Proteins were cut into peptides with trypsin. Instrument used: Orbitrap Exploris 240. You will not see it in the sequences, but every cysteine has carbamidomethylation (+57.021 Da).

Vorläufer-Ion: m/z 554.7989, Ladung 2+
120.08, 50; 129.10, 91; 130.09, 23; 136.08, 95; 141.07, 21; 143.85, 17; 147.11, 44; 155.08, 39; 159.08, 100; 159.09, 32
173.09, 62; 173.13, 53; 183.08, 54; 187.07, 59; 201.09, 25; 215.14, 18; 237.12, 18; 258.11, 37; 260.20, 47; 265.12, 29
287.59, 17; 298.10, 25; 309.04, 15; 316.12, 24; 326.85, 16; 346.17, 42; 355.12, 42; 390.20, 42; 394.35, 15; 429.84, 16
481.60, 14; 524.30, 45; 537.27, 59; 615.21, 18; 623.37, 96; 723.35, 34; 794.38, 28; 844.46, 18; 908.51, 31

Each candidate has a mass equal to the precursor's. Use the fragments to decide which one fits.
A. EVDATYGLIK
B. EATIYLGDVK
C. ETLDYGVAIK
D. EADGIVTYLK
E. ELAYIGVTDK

D (EADGIVTYLK). Matched b and y fragment ions: 2 for A, 3 for B, 2 for C, 7 for D and 1 for E.

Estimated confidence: 99%
What each peak is: 129.10 y1-H2O, 130.09 y1-NH3, 136.08 immonium Y, 147.11 y1, 159.08 internal AD-CO, 173.09 a2, 183.08 b2-H2O, 187.07 internal AD, 201.09 b2, 237.12 internal TY-CO, 260.20 y2, 265.12 internal TY, 298.10 b3-H2O, 316.12 b3, 355.12 b4-H2O, 524.30 y4, 623.37 y5, 908.51 y8